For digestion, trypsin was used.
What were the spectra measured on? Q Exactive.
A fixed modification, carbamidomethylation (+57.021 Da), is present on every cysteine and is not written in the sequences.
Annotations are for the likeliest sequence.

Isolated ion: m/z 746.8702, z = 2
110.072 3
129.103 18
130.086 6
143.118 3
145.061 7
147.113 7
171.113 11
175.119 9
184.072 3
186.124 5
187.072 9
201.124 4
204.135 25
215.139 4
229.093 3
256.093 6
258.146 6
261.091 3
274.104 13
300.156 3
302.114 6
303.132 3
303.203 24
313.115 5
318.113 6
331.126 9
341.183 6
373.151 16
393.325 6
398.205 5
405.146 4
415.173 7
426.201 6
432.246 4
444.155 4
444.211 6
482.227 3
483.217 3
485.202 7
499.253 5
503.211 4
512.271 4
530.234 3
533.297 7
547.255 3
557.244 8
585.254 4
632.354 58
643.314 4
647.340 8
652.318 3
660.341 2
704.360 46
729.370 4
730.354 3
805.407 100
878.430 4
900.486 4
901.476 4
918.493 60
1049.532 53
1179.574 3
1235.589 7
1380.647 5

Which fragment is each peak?
147.11 y(1) | 204.14 y(2) | 303.20 y(3) | 432.25 y(4) | 533.30 y(5) | 647.34 y(6) | 704.36 y(7) | 805.41 y(8) | 918.49 y(9) | 1049.53 y(10) | 1235.59 y(12) | 171.11 b(2) | 258.15 b(3) | 444.21 b(5) | 129.10 y(1)-H2O | 130.09 y(1)-NH3 | 186.12 y(2)-H2O | 900.49 y(9)-H2O | 426.20 b(5)-H2O | 557.24 b(6)-H2O | 143.12 a(2) | 145.06 internal GS | 187.07 internal GE | 215.14 internal LT | 256.09 internal SGE-H2O | 261.09 internal EM | 274.10 internal SGE | 318.11 internal GEM | 331.13 internal GSGE | 405.15 internal SGEM

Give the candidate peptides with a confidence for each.
1. LGSGEMLTGNTEVGK, probability 0.99

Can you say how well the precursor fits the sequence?
The mass error is +1.3 ppm, as the calculated m/z is 746.8692.

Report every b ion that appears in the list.
b2, b3 and b5.

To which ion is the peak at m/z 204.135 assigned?
Peak m/z 204.135 -> y(2): the last 2 residues (GK), charge 1+.

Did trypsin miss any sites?
Count: 0.